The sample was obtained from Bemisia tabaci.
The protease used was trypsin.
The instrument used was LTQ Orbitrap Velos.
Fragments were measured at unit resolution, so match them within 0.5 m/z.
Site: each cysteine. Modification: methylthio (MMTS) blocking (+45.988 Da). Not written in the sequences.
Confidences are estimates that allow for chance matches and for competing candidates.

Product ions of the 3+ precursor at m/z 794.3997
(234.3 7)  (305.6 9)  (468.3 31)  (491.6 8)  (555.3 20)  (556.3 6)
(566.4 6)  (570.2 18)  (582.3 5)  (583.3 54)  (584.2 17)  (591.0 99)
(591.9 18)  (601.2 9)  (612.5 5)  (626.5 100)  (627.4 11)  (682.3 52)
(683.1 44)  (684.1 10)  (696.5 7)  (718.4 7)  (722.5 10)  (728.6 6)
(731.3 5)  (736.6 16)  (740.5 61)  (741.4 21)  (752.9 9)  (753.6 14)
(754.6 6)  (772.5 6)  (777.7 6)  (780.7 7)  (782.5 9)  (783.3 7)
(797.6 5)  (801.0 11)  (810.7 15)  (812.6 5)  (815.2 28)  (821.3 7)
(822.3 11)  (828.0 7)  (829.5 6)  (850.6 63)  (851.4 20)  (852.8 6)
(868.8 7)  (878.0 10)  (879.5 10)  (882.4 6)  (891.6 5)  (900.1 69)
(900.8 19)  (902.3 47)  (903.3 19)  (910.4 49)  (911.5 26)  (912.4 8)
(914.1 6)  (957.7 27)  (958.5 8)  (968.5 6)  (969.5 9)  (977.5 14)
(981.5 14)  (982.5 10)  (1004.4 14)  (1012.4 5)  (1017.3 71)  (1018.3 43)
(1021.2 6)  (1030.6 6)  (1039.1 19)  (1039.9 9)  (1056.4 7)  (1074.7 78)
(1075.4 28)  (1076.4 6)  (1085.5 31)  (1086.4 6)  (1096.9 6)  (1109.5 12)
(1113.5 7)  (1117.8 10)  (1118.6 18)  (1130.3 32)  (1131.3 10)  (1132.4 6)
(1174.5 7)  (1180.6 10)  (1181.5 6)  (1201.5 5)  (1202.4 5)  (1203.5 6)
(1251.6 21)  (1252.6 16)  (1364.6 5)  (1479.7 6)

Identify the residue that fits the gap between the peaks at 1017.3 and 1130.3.
For a gap of 113.0, the match is leucine or isoleucine (L/I), with residue mass 113.1.

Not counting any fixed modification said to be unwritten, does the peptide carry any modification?
No, none.

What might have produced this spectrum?
1) IGVASQALGIAQAALDCAVDYASK - 0.99

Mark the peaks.
ion	m/z
y4	468.3
b12^2+	555.3
y5	583.3
y5 isotope	584.2
b13^2+	591.0
y11^2+	601.2
b14^2+	626.5
y6	682.3
b16-H2O^2+	731.3
y14^2+	736.6
b16^2+ or b8	740.5
b9	797.6
b17^2+	815.2
y16^2+	821.3
b18^2+	850.6
y17^2+	878.0
b19^2+	900.1
y8	902.3
y8 isotope	903.3
b10	910.4
b10 isotope	911.5
b20^2+	957.7
y19^2+	977.5
b11	981.5
b11 isotope	982.5
y9	1017.3
y9 isotope	1018.3
y20^2+	1021.2
b21^2+	1039.1
y21^2+	1056.4
b22^2+	1074.7
b12	1109.5
b23^2+	1117.8
y10	1130.3
y10 isotope	1131.3
b13	1180.6
b13 isotope	1181.5
y11	1201.5
b14	1251.6
b14 isotope	1252.6
b15	1364.6
b16	1479.7

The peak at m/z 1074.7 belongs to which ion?
m/z 1074.7 is identified as b22^2+, representing the first 22 residues (IGVASQALGIAQAALDCAVDYA), charge 2+.

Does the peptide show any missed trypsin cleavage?
None.

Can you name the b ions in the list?
b9, b10, b11, b12, b13, b14, b15, b16, b17, b18, b19, b20, b21, b22 and b23.